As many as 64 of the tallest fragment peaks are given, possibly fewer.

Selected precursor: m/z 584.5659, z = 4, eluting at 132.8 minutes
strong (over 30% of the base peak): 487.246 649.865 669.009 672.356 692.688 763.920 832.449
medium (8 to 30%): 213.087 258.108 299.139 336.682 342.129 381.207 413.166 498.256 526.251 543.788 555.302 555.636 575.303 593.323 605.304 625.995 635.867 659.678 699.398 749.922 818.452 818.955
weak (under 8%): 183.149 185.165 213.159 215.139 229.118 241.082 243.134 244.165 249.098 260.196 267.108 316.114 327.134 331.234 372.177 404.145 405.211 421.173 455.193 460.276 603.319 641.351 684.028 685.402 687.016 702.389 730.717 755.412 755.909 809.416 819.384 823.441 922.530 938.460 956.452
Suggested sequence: RIYGDRPDLVLVEHPDEALK
Probability correct: 0.99
Modified residues: none
Molecular formula: C104H167N29O32
Calculated monoisotopic mass: 2334.2332 Da
Error: +0.6 ppm
Backbone bonds with an ion: 13 of 19
Species: Chlorobaculum tepidum
Residues whose order the peaks leave open: R1-D5, P7-D8, L19-K20
Annotation: 185.165 [int(LV-28)], 213.087 [int(PD)], 213.159 [int(LV)], 229.118 [int(DL)], 249.098 [int(EH-18)], 260.196 [y2], 267.108 [int(EH)], 316.114 [int(DEA)], 331.234 [y3], 336.682 [y6^2+], 342.129 [int(PDE)], 381.207 [b6^2+], 405.211 [y7^2+], 413.166 [int(PDEA)], 460.276 [y4], 487.246 [b8^2+], 526.251 [int(PDEAL)], 543.788 [b9^2+], 555.302 [b14^3+], 575.303 [y5], 593.323 [b10^2+], 605.304 [b5], 625.995 [b16^3+], 641.351 [b11-17^2+], 649.865 [b11^2+], 669.009 [b17^3+], 672.356 [y6], 692.688 [b18^3+], 699.398 [b12^2+], 755.412 [b13-17^2+], 755.909 [b13-17^2+ iso1], 763.920 [b13^2+], 809.416 [y7], 823.441 [b14-18^2+], 832.449 [b14^2+], 938.460 [y8], 956.452 [b8-17]

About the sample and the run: The sample is from Chlorobaculum tepidum TLS. Sample details: material: whole cell lysate; time: 20 hours post incubation. Cleavage enzyme: trypsin. MS2 fragmentation method: HCD.